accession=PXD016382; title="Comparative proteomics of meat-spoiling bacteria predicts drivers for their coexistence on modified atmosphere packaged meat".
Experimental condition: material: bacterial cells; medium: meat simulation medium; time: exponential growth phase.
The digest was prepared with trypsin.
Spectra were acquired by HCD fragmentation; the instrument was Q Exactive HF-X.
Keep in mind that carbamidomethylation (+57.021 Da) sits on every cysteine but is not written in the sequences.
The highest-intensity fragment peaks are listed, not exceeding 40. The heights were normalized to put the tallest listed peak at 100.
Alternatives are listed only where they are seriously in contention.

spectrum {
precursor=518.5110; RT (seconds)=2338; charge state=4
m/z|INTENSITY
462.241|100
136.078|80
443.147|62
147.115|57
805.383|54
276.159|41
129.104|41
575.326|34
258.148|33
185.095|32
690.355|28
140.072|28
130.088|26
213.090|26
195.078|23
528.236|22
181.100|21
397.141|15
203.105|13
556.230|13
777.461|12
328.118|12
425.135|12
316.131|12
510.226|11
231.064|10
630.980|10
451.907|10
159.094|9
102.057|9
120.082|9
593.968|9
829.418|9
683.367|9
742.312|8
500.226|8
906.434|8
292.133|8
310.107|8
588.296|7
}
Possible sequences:
  YQGGDNAGHTIKFDGVTYK (0.60)
Observed mass: 2070.015 Da
Annotated peaks:
120.082 → imm(F)
129.104 → y1-18
130.088 → y1-17
136.078 → imm(Y)
147.115 → y1
258.148 → int GVT
292.133 → b2
593.968 → y17^3
683.367 → y12^2
829.418 → y7